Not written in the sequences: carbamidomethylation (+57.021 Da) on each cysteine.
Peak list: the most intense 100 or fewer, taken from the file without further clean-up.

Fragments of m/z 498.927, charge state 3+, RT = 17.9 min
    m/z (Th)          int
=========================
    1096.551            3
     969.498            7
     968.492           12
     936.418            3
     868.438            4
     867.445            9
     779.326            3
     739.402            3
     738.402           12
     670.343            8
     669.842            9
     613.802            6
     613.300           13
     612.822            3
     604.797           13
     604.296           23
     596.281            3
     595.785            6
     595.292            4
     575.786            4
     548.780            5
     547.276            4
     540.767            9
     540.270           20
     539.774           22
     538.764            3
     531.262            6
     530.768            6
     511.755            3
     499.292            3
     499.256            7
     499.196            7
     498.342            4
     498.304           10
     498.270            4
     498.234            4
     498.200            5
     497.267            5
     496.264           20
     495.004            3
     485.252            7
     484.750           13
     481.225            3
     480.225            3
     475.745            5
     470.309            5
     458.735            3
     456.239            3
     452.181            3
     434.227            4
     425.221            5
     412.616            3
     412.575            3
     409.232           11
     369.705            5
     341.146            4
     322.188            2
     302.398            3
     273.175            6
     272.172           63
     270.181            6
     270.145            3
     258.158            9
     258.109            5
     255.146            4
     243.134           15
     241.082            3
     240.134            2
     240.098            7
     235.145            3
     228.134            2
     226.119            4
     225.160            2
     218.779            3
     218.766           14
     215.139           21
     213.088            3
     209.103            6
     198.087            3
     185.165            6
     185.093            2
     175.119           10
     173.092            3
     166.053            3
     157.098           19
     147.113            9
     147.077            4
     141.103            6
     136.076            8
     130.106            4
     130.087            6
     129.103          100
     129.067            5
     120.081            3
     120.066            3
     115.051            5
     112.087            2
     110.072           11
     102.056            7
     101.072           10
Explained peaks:
immonium Q: 101.072
immonium E: 102.056
immonium H: 110.072
immonium R-NH3: 112.087
a2: 129.103
a2 M+1: 130.106
b2: 157.098
y1: 175.119
internal IE-CO: 215.139
internal EQ-H2O: 240.098
internal IE: 243.134
y2-NH3: 255.146
internal EQ: 258.109
b3: 270.181
y2: 272.172
y2 M+1: 273.175
y5++: 369.705
y3: 409.232
y6-H2O++: 425.221
y6++: 434.227
y7-H2O++: 475.745
y7++: 484.750
y7++ M+1: 485.252
y4: 496.264
y4 M+1: 497.267
y8-H2O++: 539.774
y8++: 548.780
internal EK[GG]SH: 596.281
y9-H2O++: 604.296
y9-H2O++ M+1: 604.797
y9++: 613.300
y9++ M+1: 613.802
y10++: 669.842
y10++ M+1: 670.343
y5: 738.402
y5 M+1: 739.402
y6: 867.445
y7: 968.492
y7 M+1: 969.498
y8: 1096.551
Likeliest peptide: GVIEQTEK[GG]SHPR (99%)
Molecular formula: C62H103N21O22
Calculated mass: 1493.7587 Da
Bonds covered: 10 of 11
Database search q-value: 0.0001
Taxon: Homo sapiens
Residues the ladder does not order: G1-V2

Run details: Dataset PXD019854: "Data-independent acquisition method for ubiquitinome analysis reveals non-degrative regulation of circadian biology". The sample was taken from Homo sapiens. The sample: strain: U2OS; material: cells; treatment: MG132 (proteasome inhibitor); dose: 10 µM; time: 4 h; medium: DMEM with 10% fetal bovine serum; extract: diGly (K-ε-GG) antibody enrichment; fraction: pool P1. The protease here was trypsin. Fragmentation by HCD; spectra measured on Q Exactive.